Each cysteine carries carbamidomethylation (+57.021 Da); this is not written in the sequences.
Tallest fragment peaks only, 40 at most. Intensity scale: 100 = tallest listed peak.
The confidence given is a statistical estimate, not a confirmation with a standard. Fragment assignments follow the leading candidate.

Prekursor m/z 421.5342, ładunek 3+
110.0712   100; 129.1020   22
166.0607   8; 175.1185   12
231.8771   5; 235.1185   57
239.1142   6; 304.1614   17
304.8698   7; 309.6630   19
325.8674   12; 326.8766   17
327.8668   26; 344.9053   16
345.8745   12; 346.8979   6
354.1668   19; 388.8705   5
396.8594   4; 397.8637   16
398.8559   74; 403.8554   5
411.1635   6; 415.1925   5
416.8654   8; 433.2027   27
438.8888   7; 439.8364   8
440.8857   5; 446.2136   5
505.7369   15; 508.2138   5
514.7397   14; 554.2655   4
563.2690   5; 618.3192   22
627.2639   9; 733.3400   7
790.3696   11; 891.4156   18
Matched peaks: 175.1185 [y1] | 304.1614 [y2] | 433.2027 [y3] | 618.3192 [y5] | 309.6630 [y5++] | 733.3400 [y6] | 790.3696 [y7] | 891.4156 [y8] | 446.2136 [y8++] | 514.7397 [y9++] | 563.2690 [y10++] | 235.1185 [b2] | 415.1925 [y3-H2O] | 505.7369 [y9-H2O++] | 554.2655 [y10-H2O++] | 354.1668 [b3-H2O] | 627.2639 [b6-H2O] | 239.1142 [int HT] | 411.1635 [int HTGD] | 508.2138 [int PHTGD] | 110.0712 [imm(H)]
Interpretation: HPHTGDGKEER
Probability correct: 99%
Competing matches: none found
Formula: C51H79N19O19 | Calculated mass: 1261.5800 Da | Mass error: +0.6 ppm | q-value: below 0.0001 | Source protein: Death-associated protein 1 (Dap, Q91XC8) | Species: Mus musculus | Observed mass: 1261.581 Da | Residues the ladder does not order: G7-K8

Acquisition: In terms of species, the sample is from Mus musculus. The digesting enzyme was trypsin. The spectra come from Orbitrap Exploris 480, and fragmentation was by HCD.